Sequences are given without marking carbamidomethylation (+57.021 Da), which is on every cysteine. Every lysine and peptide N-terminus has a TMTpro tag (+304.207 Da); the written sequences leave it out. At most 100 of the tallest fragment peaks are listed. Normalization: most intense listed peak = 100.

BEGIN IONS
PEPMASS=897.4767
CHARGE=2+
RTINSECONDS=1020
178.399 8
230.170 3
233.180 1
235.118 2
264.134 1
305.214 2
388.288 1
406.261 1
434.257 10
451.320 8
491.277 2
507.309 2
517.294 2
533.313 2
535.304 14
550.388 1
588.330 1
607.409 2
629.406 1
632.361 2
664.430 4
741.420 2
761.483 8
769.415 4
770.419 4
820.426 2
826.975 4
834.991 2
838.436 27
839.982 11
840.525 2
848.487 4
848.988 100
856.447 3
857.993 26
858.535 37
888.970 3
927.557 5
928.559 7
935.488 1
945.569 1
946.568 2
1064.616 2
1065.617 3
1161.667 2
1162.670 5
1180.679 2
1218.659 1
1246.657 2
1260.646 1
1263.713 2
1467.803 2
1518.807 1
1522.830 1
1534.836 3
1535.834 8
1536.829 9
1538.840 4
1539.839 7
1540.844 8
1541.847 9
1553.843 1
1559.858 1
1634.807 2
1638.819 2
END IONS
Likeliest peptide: ETPHS[Phospho]PPGGVK 0.99
Molecular formula: C64[13C]14H127N16[15N]4O25P
Monoisotopic mass: 1792.9370 Da
Precursor mass error: +1.0 ppm
Cleavages seen: 10 of 10
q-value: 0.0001
Protein: CapZ-interacting protein (RCSD1, Q6JBY9)
Position in protein: 347-357
Neutral mass: 1792.939 Da
Fragment annotation: cleaved tag 305.214, a(1) 406.261, b(1) 434.257, y(1) 451.320, a(2) 507.309, b(2)-18 517.294, b(2) 535.304, y(2) 550.388, y(3) 607.409, b(3) 632.361, y(4) 664.430, a(4) 741.420, y(5) 761.483, b(4) 769.415, b(5)-98 838.436, p-98^2+ 848.487, y(6) 858.535, p-17^2+ 888.970, y(7)-98 927.557, b(6)-98 935.488, y(8)-98 1064.616, y(9)-98 1161.667

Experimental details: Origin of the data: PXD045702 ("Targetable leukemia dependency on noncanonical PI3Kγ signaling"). Species of origin: Homo sapiens. The sample: extract: phosphopeptide enrichment (Fe-NTA). Digestion was done with trypsin. Acquisition: HCD on Orbitrap Fusion Lumos.